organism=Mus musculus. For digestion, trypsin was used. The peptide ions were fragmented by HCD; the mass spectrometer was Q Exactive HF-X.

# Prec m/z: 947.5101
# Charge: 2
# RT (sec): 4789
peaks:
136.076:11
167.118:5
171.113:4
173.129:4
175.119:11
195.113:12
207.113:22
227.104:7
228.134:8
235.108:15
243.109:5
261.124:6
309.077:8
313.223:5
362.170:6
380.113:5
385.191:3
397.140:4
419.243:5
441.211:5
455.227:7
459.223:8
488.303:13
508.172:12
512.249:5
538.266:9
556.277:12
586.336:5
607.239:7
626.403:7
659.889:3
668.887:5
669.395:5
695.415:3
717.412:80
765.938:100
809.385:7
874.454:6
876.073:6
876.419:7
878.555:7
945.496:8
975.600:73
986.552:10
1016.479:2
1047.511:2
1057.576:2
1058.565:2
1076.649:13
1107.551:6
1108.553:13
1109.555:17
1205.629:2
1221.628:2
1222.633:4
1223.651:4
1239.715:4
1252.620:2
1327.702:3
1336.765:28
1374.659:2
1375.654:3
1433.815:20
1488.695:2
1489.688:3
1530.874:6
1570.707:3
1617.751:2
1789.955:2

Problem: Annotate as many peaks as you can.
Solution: y14++ = 765.94 | y13++ = 717.41 | y9 = 975.60 | y12 = 1336.77 | a2 = 207.11 | y13 = 1433.82 | b2 = 235.11 | y10 = 1076.65 | y9++ = 488.30 | internal-PP = 195.11 | internal-PPPYT = 556.28 | imm. Y = 136.08 | y1 = 175.12 | internal-PPYT = 459.22 | y8 = 878.56 | internal-EP = 227.10 | internal-PPPY = 455.23 | internal-PY = 261.12 | internal-PYT = 362.17 | y14 = 1530.87 | internal-PP-CO = 167.12 | y12++ = 668.89 | y11 = 1239.72 | b9 = 1016.48 | y16-NH3 = 1789.96

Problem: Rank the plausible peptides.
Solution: SFEPPPYTPPPILSPVR
Confidence: 0.99

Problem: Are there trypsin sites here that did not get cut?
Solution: None were missed.